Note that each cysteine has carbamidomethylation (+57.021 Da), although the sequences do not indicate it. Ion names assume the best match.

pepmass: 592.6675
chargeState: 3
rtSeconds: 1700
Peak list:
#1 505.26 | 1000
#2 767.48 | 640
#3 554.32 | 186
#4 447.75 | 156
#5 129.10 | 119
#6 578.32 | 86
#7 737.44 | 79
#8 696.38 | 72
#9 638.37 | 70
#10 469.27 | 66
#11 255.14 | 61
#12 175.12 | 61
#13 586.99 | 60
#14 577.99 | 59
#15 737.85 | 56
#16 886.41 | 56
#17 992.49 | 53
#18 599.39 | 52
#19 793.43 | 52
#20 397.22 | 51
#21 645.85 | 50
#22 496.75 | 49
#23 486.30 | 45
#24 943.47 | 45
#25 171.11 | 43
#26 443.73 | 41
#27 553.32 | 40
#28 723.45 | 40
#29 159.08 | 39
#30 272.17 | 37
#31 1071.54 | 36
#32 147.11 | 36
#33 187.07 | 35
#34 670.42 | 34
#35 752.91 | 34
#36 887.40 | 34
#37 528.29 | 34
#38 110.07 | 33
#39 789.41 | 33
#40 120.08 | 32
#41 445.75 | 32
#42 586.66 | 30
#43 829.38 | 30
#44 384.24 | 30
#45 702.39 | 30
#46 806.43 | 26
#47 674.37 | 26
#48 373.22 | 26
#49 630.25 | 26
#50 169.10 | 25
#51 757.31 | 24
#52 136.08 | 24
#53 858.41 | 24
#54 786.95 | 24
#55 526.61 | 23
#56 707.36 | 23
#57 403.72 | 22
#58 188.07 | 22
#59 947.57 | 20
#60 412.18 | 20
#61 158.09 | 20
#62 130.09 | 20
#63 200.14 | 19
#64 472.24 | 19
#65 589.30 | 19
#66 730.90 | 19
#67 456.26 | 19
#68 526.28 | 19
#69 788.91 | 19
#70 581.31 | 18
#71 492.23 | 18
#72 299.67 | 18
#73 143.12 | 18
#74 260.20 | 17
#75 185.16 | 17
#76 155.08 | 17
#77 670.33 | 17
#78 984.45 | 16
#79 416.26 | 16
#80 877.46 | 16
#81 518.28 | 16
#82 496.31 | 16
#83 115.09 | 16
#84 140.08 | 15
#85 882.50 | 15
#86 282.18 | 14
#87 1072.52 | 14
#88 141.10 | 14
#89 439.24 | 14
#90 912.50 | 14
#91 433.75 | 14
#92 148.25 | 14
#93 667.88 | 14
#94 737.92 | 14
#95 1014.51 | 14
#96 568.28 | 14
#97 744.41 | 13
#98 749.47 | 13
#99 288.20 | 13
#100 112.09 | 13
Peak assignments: immonium R-NH3 112.09 | internal PA-CO 141.10 | internal AV-CO 143.12 | y1-NH3 158.09 | a2 159.08 | internal PA 169.10 | internal AV 171.11 | y1 175.12 | b2 187.07 | y2-NH3 255.14 | y2 272.17 | internal PAL 282.18 | b5(2+) 299.67 | y3 373.22 | y7(2+) 384.24 | b7-NH3(2+) 403.72 | internal PQAD 412.18 | b8-NH3(2+) 439.24 | b8(2+) 447.75 | y4 486.30 | internal PALLT 496.31 | b9-NH3(2+) 496.75 | b9(2+) 505.26 | y15(3+) 554.32 | b5-NH3 581.31 | p-H2O(3+) 586.66 | p-NH3(3+) 586.99 | b11(2+) 589.30 | y5 599.39 | b12(2+) 645.85 | y12(2+) 667.88 | y6 670.42 | b13(2+) 702.39 | b14-NH3(2+) 744.41 | y7-H2O 749.47 | b14(2+) 752.91 | y7 767.48 | y14-NH3(2+) 786.95 | b7-NH3 806.43 | b8-NH3 877.46 | y8 882.50 | b9-NH3 992.49
Sequences that fit:
1. DAVRRPQADPALLTPR (99%)
PTMs: none; Precursor error: +0.3 ppm; Bonds covered: 12 of 15; From protein: Translation initiation factor IF-2, mitochondrial (MTIF2, P46199); Taxon: Homo sapiens

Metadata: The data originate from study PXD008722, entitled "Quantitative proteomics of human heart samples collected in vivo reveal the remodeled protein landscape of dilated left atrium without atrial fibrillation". The sample originates from Homo sapiens. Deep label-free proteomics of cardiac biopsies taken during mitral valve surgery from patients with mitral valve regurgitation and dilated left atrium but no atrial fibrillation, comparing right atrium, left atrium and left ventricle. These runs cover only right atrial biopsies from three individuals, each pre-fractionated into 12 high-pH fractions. Recorded for this sample: material: right atrium biopsy; clinical group: mitral valve regurgitation; fraction: 11. The digestion used trypsin. Peptides were fragmented with HCD and the spectra were recorded on Q Exactive.